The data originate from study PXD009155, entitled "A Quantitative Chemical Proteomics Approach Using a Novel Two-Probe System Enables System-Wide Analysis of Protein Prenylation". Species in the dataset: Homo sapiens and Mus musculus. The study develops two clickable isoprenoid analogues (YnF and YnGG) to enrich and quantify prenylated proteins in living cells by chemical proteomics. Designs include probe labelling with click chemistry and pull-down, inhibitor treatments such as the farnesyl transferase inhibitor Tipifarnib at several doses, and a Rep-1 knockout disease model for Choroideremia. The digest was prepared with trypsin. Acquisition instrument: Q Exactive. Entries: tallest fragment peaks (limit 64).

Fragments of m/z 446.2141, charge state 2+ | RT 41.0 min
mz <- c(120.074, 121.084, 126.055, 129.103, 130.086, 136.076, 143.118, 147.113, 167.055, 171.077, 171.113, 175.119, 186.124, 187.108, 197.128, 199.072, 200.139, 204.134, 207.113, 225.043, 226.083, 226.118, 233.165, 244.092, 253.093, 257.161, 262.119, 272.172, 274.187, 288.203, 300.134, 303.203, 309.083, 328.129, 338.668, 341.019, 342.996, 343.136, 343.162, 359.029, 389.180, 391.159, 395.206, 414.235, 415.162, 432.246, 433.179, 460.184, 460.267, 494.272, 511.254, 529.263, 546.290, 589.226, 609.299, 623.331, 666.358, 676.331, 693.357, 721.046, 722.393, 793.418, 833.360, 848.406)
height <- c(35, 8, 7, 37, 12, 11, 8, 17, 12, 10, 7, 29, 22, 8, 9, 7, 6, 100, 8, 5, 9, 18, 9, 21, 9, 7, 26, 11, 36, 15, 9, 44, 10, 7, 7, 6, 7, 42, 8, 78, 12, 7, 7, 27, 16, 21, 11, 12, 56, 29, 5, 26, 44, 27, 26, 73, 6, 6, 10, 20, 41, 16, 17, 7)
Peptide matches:
1. (-17.03)-QSFNEVGK (confidence 99%)
Modifications: cyclisation to pyroglutamate on the N-terminus
Molecular formula: C39H58N10O14
Theoretical neutral mass: 890.4134 Da
Intensity explained: 37%
Cleavages seen: 6 of 7
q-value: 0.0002
Order not fixed by the main ion series: Q1-S2
Fragment matches: y1+ = 147.113, y2+ = 204.134, y3+ = 303.203, y4+ = 432.246, y5+ = 546.290, y6+ = 693.357, b2+ = 199.072, b4+ = 460.184, b5+ = 589.226, y1-H2O+ = 129.103, y1-NH3+ = 130.086, y2-H2O+ = 186.124, y2-NH3+ = 187.108, y4-H2O+ = 414.235, y5-NH3+ = 529.263, y6-NH3+ = 676.331, y6-NH3++ = 338.668, b3-H2O+ = 328.129, a2+ = 171.077, NEV internal = 343.162, FNE internal = 391.159